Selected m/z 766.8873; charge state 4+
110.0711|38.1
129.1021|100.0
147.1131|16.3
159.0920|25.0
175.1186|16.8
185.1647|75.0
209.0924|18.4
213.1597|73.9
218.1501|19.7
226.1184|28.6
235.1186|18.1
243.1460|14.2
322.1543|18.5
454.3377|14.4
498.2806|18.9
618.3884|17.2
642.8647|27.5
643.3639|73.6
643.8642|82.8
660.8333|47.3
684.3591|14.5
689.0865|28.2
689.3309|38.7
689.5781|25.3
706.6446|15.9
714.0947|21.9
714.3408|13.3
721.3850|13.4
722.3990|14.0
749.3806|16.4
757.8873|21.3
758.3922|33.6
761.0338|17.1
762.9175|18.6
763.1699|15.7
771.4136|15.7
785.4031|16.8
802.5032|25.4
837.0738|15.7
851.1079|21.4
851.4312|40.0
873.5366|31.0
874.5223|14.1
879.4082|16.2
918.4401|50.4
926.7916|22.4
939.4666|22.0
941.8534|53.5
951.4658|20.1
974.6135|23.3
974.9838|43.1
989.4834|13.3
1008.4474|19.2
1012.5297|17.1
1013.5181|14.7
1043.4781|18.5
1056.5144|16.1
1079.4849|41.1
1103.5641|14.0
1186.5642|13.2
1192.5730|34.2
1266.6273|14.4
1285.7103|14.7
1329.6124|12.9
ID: VIVPFHNMGGGTKFHISDDGGLTWHVSR 0.90
Modifications: none | Formula: C138H206N40O38S | Monoisotopic mass: 3063.5137 Da | Precursor error: +2.1 ppm | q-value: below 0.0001 | Measured neutral mass: 3063.520 Da | Residues whose order the peaks leave open: V1-I2, P4-F5, N7-I16, S17-D19, G20-L22, H25-S27
Annotation:
110.0711|38.1 [immonium H]
129.1021|100.0 [none]
147.1131|16.3 [none]
159.0920|25.0 [immonium W]
175.1186|16.8 [y1]
185.1647|75.0 [a2]
209.0924|18.4 [none]
213.1597|73.9 [b2]
218.1501|19.7 [none]
226.1184|28.6 [none]
235.1186|18.1 [none]
243.1460|14.2 [none]
322.1543|18.5 [none]
454.3377|14.4 [none]
498.2806|18.9 [y4]
618.3884|17.2 [none]
642.8647|27.5 [none]
643.3639|73.6 [none]
643.8642|82.8 [none]
660.8333|47.3 [none]
684.3591|14.5 [y5]
689.0865|28.2 [none]
689.3309|38.7 [none]
689.5781|25.3 [none]
706.6446|15.9 [none]
714.0947|21.9 [none]
714.3408|13.3 [none]
721.3850|13.4 [none]
722.3990|14.0 [none]
749.3806|16.4 [none]
757.8873|21.3 [none]
758.3922|33.6 [none]
761.0338|17.1 [none]
762.9175|18.6 [none]
763.1699|15.7 [none]
771.4136|15.7 [none]
785.4031|16.8 [y6]
802.5032|25.4 [none]
837.0738|15.7 [y23(3+)]
851.1079|21.4 [none]
851.4312|40.0 [none]
873.5366|31.0 [none]
874.5223|14.1 [none]
879.4082|16.2 [none]
918.4401|50.4 [y25(3+)]
926.7916|22.4 [none]
939.4666|22.0 [none]
941.8534|53.5 [none]
951.4658|20.1 [y26(3+)]
974.6135|23.3 [none]
974.9838|43.1 [none]
989.4834|13.3 [none]
1008.4474|19.2 [none]
1012.5297|17.1 [y9]
1013.5181|14.7 [none]
1043.4781|18.5 [none]
1056.5144|16.1 [none]
1079.4849|41.1 [none]
1103.5641|14.0 [none]
1186.5642|13.2 [y22(2+)]
1192.5730|34.2 [b12-H2O]
1266.6273|14.4 [none]
1285.7103|14.7 [none]
1329.6124|12.9 [y12]

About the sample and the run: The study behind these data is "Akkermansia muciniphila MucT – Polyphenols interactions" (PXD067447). Sample organism: Akkermansia muciniphila ATCC BAA-835. The sample: strain: MucT (ATCC BAA-835); material: cells; medium: basal medium; treatment: vehicle control; time: 21 h. The peptides result from digestion with trypsin. Setup: Orbitrap Exploris 480, HCD.